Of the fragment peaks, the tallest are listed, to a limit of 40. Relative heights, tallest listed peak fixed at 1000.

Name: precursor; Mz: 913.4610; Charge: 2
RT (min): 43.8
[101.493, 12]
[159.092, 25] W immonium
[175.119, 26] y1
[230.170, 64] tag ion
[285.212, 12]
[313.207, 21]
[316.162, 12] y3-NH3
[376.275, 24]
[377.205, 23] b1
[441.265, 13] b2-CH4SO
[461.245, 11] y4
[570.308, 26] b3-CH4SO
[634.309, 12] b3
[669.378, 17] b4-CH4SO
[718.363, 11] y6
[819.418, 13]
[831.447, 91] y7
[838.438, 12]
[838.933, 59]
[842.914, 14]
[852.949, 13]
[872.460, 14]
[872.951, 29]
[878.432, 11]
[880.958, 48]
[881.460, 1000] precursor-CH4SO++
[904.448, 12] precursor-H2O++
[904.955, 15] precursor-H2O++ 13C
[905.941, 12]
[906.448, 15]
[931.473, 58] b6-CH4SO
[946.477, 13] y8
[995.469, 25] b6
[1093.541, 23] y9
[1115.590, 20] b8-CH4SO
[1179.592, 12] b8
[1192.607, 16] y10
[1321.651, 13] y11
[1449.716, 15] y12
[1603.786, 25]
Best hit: (tmt)-M(ox)QEVFDLAWQTGR
How sure: 99%
Mods: a TMT 6/10/11-plex tag on the N-terminus and oxidation on M1 | Elemental formula: C78[13C]4H125N20[15N]O24S | Mass error: +2.3 ppm | Share of listed intensity explained: 82% | Backbone bonds with an ion: 10 of 12 | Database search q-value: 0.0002 | Taxon: Oceanidesulfovibrio marinus | Precursor neutral mass: 1824.907 Da | Order taken from the database: Q10-G12

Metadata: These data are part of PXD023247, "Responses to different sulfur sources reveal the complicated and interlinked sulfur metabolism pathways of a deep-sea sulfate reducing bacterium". Organism of origin: Oceanidesulfovibrio marinus. The enzyme used for digestion was trypsin. Instrument: Q Exactive Plus (fragmentation by HCD).